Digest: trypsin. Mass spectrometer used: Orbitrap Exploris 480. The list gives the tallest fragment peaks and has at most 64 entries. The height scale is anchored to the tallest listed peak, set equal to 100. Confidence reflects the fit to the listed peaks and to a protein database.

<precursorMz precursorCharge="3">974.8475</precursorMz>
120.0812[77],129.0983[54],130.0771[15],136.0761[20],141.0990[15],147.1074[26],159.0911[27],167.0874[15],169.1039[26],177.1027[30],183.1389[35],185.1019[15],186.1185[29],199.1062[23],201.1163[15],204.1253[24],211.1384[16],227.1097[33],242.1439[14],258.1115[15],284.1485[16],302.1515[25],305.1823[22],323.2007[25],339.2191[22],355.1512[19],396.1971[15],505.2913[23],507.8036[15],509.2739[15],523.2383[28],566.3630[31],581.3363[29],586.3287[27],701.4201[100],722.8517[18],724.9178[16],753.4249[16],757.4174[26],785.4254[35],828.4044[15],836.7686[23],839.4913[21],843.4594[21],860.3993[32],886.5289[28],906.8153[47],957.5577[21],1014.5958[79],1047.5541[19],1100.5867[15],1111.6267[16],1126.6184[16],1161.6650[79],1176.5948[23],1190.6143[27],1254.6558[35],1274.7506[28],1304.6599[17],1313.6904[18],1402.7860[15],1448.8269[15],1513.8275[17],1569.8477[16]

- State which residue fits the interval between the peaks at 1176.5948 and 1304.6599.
  The match is glutamine (Q): gap 128.0651, residue mass 128.0586.

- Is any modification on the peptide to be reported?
  Yes: carbamidomethylation on K19.

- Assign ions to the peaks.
  y3 (305.1823), y7 (701.4201), y8 (886.5289), y10 (1014.5958), y10 2+ (507.8036), y11 (1161.6650), y11 2+ (581.3363), y12 (1274.7506), y21 2+ (1190.6143), y22 2+ (1254.6558), y24 3+ (906.8153), b3 (302.1515), b9 (1047.5541), b10 (1176.5948), b11 (1304.6599), y14-H2O (1513.8275), y14-H2O 2+ (757.4174), a2 (177.1027), int(EQ) (258.1115), immonium F (120.0812)

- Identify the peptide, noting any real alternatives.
    GFPIKEDFLEQSEQLFGAK(cam)PVSLTGK	90%